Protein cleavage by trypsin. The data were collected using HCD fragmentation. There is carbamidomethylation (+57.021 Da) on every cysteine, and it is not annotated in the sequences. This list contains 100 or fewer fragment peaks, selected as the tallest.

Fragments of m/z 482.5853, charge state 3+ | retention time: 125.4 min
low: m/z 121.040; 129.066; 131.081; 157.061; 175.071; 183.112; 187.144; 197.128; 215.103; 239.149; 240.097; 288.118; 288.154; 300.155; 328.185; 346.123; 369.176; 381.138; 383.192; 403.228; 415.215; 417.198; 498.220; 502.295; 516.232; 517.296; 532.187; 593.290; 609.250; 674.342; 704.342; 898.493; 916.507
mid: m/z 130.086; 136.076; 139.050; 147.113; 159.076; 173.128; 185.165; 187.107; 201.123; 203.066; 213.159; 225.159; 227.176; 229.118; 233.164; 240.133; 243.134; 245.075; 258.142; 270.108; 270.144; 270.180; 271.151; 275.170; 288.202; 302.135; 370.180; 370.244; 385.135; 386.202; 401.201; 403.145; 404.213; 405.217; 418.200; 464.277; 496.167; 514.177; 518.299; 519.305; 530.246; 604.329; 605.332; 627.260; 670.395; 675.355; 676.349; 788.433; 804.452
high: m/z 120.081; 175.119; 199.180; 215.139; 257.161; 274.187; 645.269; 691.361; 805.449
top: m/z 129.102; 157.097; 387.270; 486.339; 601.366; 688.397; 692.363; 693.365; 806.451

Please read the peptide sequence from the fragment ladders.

Converting the precursor at m/z 482.5853 (3+) to neutral mass gives 1444.734 Da.

Here is the y series, read from the C-terminus and starting from water plus a proton (19.018):
y1 175.119: +156.101 = R
y2 274.187: +99.068 = V
y3 387.270: +113.083 = L/I
y4 486.339: +99.069 = V
y5 601.366: +115.027 = D
y6 688.397: +87.031 = S
y8 916.507: +228.110 = a mass that would fit D + L/I, or E + V, or M + P
Step from the final y ion to the whole peptide (MH+): 529.23 = a gap of unknown composition

b ladder from the N-terminus, baseline proton = 1.007:
b2 243.134: +242.127 = a mass that would fit E + L/I, or K + N
b3 300.155: +57.021 = G
b4 401.201: +101.046 = T
b5 530.246: +129.045 = E
b6 645.269: +115.023 = D

Between the cleavages of b 645.269 and y 688.397, by the precursor mass: 113.08 = L/I

These steps get as far as [gap 242.127]GTEDLSDVLVR, leaving the gaps open. L = Leu or Ile.

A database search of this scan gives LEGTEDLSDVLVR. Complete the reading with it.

LE weighs 242.127, for the gap of 242.127.
The peptide's calculated mass is 1444.741 Da.

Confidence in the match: 99%
Peak annotations:
175.119,y1
215.139,a2
243.134,b2
257.161,y2-NH3
270.108,int EGT-H2O
274.187,y2
288.118,int EGT
300.155,b3
302.135,int SDV
328.185,int DVL
346.123,int TED
370.244,y3-NH3
383.192,b4-H2O
387.270,y3
401.201,b4
403.145,int GTED
415.215,int LSDV
486.339,y4
530.246,b5
601.366,y5
627.260,b6-H2O
645.269,b6
688.397,y6
898.493,y8-H2O
916.507,y8